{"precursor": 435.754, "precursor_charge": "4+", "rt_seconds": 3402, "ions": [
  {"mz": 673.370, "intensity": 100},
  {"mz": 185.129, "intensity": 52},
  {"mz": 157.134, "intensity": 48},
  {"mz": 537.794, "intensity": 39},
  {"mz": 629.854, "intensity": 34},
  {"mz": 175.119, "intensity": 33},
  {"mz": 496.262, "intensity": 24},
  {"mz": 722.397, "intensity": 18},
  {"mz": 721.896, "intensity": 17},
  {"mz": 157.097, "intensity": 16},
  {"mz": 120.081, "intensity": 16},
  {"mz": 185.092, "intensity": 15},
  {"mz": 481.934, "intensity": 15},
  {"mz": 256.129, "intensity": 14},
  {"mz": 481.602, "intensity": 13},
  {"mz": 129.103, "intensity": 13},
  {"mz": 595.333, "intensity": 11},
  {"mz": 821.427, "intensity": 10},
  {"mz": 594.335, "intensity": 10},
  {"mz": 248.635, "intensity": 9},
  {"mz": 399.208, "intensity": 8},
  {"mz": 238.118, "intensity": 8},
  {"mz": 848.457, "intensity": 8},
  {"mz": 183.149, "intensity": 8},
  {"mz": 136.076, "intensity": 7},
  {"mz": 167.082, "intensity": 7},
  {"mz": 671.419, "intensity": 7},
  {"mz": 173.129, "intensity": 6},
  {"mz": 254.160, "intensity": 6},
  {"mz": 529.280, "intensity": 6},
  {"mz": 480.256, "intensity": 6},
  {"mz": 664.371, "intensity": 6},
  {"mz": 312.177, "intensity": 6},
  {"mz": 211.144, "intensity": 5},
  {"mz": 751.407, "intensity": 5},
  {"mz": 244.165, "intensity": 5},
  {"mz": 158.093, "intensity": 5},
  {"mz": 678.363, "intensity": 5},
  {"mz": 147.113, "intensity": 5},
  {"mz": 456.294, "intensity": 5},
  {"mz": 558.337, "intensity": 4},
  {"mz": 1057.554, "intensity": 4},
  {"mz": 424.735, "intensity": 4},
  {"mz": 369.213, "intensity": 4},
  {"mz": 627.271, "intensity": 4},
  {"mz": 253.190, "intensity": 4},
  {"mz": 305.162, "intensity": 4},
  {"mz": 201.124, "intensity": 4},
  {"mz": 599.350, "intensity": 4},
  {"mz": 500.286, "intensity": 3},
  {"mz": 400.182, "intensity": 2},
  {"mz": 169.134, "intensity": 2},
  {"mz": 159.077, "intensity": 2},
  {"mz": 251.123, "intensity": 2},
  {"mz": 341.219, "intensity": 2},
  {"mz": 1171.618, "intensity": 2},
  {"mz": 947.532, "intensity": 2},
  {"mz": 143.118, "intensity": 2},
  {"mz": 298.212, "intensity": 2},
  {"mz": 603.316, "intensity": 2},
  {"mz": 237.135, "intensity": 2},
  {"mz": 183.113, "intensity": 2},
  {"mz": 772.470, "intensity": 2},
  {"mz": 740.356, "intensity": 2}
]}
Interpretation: LALPSALPRPEVPSHR - 0.99
Modified residues: none | Molecular formula: C78H130N24O21 | Theoretical neutral mass: 1738.9842 Da | Bonds covered: 12 of 15 | Order not shown by the fragments: L1-A2, P8-R9, P10-E11
What each peak is: 175.12 [y1], 312.18 [y2], 399.21 [y3], 496.26 [y4], 248.64 [y4²⁺], 595.33 [y5], 821.43 [y7], 537.79 [y9²⁺], 594.34 [y10²⁺], 629.85 [y11²⁺], 673.37 [y12²⁺], 721.90 [y13²⁺], 481.60 [y13³⁺], 185.13 [b2], 298.21 [b3], 158.09 [y1-NH3], 1057.55 [y9-NH3], 529.28 [y9-NH3²⁺], 664.37 [y12-H2O²⁺], 157.13 [a2], 157.10 [internal-PS-CO], 159.08 [internal-SA], 167.08 [internal-PS-H2O], 183.15 [internal-LP-CO], 185.09 [internal-PS], 211.14 [internal-LP], 238.12 [internal-PSA-H2O], 254.16 [internal-PR], 256.13 [internal-PSA], 369.21 [internal-ALPS], 480.26 [internal-PRPE], 481.93 [y13³⁺+i], 722.40 [y13²⁺+i]

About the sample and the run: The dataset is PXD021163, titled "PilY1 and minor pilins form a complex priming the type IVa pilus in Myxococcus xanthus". Sample: Myxococcus xanthus DK 1622. Cells lysed in 2% SLS at 95 °C, reduced (TCEP), alkylated (iodoacetamide), acetone precipitated, trypsin digested, C18 desalted; nanoLC C18 120 min gradient on Q Exactive Plus, data-dependent MS/MS, label-free quantification (iBAQ). Conditions of this sample: strain: DK1622 derivative. Protease: trypsin.